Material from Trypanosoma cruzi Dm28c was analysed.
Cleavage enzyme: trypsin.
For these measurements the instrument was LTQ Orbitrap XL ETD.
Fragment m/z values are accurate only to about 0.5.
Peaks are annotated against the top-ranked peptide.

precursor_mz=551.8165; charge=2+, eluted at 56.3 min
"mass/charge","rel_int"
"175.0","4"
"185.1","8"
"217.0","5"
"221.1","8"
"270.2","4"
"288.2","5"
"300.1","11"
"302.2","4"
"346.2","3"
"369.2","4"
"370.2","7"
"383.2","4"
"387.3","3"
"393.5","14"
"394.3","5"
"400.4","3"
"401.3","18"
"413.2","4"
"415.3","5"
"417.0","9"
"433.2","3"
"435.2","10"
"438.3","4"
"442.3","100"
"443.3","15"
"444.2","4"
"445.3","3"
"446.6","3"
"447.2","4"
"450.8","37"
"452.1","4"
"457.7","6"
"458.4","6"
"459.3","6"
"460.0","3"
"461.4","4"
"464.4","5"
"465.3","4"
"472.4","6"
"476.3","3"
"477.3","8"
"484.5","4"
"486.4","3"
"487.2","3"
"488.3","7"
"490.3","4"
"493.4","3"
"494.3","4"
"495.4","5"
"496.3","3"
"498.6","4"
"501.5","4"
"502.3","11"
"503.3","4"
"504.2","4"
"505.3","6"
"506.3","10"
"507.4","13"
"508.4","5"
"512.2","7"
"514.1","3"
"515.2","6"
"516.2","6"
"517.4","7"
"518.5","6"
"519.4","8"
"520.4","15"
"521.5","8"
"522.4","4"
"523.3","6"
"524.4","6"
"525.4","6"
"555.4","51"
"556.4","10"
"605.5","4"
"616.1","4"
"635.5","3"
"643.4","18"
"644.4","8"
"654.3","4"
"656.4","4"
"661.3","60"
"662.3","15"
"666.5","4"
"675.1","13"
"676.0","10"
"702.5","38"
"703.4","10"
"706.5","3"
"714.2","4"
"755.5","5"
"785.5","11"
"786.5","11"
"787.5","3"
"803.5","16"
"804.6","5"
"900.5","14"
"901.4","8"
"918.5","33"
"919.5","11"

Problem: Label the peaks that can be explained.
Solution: 442.3 y_4 | 555.4 y_5 +L | 702.5 y_6 +F | 803.5 y_7 +T | 918.5 y_8 +D | 185.1 b_2 +AL | 300.1 b_3 +D | 401.3 b_4 +T | 661.3 b_6 +FL | 785.5 y_7-H2O | 450.8 y_8-H2O^2 | 507.4 y_9-H2O^2 | 383.2 b_4-H2O | 643.4 b_6-H2O | 900.5 y_8-H2O or a_9 | 443.3 y_4 M+1 | 556.4 y_5 M+1 | 644.4 b_6-H2O M+1 | 662.3 b_6 M+1 | 703.4 y_6 M+1 | 804.6 y_7 M+1 | 919.5 y_8 M+1

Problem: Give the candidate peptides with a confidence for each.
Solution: ALDTFLPVAR 0.99

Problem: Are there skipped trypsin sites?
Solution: No missed cleavages.

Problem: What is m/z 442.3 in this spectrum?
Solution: At m/z 442.3 the ion is y_4, which denotes the last 4 residues (PVAR), charge 1+.